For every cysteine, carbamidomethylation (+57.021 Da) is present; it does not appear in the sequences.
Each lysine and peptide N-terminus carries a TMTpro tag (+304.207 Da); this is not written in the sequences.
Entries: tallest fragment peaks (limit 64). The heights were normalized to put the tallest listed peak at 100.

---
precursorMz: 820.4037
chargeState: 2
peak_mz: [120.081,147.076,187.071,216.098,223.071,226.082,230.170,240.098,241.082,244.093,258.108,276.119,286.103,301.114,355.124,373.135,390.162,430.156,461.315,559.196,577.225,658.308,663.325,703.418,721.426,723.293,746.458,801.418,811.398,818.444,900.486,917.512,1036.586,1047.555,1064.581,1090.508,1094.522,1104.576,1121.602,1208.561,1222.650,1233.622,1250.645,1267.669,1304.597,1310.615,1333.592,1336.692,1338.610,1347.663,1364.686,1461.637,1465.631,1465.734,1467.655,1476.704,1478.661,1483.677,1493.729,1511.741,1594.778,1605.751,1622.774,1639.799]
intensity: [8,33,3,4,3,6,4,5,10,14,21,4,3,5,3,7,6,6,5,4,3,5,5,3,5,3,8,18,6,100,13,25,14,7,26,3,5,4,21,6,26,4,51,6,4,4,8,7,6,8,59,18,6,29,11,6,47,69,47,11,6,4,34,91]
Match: RQNDVFGENEQ
Match confidence: near certain
Lower-ranked matches: -
Mods: only the fixed ones; Precursor mass error: +0.4 ppm; Matched intensity: 70%; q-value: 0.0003; Protein: Rab GDP dissociation inhibitor (GDI1, A0A9F2R8H3); Taxon: Python bivittatus; Precursor neutral mass: 1638.793 Da; Residues the ladder does not order: Q2-N3
Fragment matches:
  120.08 Imm-F
  147.08 y1
  187.07 internal-GE
  216.10 internal-EN-CO
  226.08 internal-EN-H2O
  244.09 internal-EN
  258.11 y2-H2O
  276.12 y2
  301.11 internal-GEN
  373.14 y3-NH3
  390.16 y3
  430.16 internal-GENE
  461.32 b1
  559.20 y5-NH3
  703.42 b3
  723.29 y6
  801.42 b4-NH3
  811.40 p-H2O++
  818.44 b4
  900.49 b5-NH3
  917.51 b5
  1036.59 a6
  1047.56 b6-NH3
  1064.58 b6
  1104.58 b7-NH3
  1121.60 b7
  1222.65 a8
  1233.62 b8-NH3
  1250.65 b8
  1336.69 a9
  1347.66 b9-NH3
  1364.69 b9
  1465.73 a10
  1476.70 b10-NH3
  1493.73 b10
  1639.80 p

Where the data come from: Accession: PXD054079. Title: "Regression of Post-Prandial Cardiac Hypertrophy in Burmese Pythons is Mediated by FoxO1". Material from Python bivittatus was analysed. The sample: material: heart ventricle tissue; mixed: pooled feeding timepoints (TMT multiplex). Peptides were produced with trypsin as the protease. What were the spectra measured on? Q Exactive HF-X. Peaks come from MaxQuant's processed lists, in which most multiply charged fragments are given as 1+.